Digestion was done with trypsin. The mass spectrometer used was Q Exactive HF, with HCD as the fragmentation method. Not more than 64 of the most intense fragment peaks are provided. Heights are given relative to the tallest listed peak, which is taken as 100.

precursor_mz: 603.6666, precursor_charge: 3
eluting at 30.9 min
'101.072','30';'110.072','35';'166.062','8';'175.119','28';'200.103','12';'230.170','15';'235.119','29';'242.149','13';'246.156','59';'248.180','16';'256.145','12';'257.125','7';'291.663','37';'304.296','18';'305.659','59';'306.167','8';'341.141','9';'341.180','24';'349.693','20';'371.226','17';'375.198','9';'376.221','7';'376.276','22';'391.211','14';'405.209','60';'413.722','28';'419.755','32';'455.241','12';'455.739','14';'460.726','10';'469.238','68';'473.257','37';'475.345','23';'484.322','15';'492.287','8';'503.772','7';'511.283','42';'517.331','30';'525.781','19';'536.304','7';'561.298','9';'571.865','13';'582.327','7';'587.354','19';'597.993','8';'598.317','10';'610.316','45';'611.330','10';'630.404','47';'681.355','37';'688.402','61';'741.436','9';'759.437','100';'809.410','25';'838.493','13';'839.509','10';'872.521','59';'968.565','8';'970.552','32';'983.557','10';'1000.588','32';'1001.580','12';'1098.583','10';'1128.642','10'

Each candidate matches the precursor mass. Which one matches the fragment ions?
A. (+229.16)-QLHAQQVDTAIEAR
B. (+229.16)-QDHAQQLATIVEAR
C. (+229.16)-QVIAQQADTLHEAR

Best fit: B
Looking at matched b and y ions, we get 3 for A, 19 for B and 4 for C.

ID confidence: very strong, 99%
Fragment annotation: 175.119 is y1 +R; 246.156 is y2 +A; 375.198 is y3 +E; 587.354 is y5 +IV; 688.402 is y6 +T; 759.437 is y7 +A; 872.521 is y8 +L; 1000.588 is y9 +Q; 1128.642 is y10 +Q; 473.257 is b2 +(+229.16)-QD; 610.316 is b3 +H; 305.659 is b3²⁺; 681.355 is b4 +A; 341.180 is b4²⁺; 809.410 is b5 +Q; 405.209 is b5²⁺; 469.238 is b6²⁺ +Q; 525.781 is b7²⁺ +L; 561.298 is b8²⁺ +A; 741.436 is y7-H2O; 983.557 is y9-NH3; 492.287 is y9-NH3²⁺; 455.241 is b2-H2O; 460.726 is b6-NH3²⁺; 582.327 is a3; 597.993 is prec-NH3³⁺; 200.103 is int. AQ; 242.149 is int. QL; 257.125 is int. QQ; 101.072 is imm. Q; 110.072 is imm. H; 230.170 is cleaved tag